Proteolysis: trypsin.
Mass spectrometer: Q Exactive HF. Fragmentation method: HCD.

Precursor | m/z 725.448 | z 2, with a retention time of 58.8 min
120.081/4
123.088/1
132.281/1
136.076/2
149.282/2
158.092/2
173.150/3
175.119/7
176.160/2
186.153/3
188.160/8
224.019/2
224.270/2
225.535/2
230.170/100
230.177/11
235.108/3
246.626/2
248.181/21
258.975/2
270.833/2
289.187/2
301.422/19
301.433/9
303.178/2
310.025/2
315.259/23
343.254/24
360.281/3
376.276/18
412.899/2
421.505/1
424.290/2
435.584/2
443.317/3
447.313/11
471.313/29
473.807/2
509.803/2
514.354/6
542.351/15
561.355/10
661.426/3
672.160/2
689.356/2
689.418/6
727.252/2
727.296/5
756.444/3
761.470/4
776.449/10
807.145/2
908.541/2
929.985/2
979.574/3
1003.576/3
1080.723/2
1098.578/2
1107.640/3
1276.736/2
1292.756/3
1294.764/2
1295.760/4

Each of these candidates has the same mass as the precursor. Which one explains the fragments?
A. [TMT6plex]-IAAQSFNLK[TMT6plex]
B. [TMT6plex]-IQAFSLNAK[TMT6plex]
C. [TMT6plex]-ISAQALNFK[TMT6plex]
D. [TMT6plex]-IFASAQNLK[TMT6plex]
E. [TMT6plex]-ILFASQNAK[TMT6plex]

B. Ion types: b and y; matched: 3 for A, 13 for B, 3 for C, 4 for D and 9 for E.

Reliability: 0.99
Ions assigned: 230.170 -> cleaved tag; 471.313 -> b2; 343.254 -> b1; 315.259 -> a1; 376.276 -> y1; 542.351 -> b3; 447.313 -> y2; 561.355 -> y3; 776.449 -> b5; 689.418 -> b4; 514.354 -> a3; 120.081 -> Imm-F; 761.470 -> y5; 1107.640 -> y8; 979.574 -> y7; 661.426 -> a4; 1003.576 -> b7; 443.317 -> a2; 235.108 -> internal FS; 908.541 -> y6